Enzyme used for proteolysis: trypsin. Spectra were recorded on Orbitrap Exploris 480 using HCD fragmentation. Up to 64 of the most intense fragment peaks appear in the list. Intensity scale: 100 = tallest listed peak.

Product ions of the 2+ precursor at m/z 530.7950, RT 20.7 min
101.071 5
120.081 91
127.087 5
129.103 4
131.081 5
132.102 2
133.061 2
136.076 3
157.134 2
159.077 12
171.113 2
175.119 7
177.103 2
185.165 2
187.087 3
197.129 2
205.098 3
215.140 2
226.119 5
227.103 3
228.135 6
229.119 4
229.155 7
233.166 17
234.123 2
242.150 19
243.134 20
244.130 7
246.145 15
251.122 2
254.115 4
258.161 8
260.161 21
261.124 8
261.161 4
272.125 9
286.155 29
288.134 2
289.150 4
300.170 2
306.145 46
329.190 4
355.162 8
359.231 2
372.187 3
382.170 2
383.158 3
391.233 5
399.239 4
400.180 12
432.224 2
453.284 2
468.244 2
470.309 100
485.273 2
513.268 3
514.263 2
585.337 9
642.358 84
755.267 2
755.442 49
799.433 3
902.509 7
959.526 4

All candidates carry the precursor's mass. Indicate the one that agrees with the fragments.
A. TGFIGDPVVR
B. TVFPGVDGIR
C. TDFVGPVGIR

The answer is A. The counts of b and y ions that match are 9 for A, 2 for B and 2 for C.

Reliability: 0.99
Fragment assignments:
- 120.081: immonium F
- 131.081: a2
- 159.077: b2
- 171.113: int(IG)
- 175.119: y1
- 177.103: int(GF-28)
- 197.129: int(PV)
- 205.098: int(GF)
- 233.166: int(FI-28)
- 261.161: int(FI)
- 288.134: b3-18
- 306.145: b3
- 453.284: y4-17
- 470.309: y4
- 585.337: y5
- 642.358: y6
- 755.442: y7
- 902.509: y8
- 959.526: y9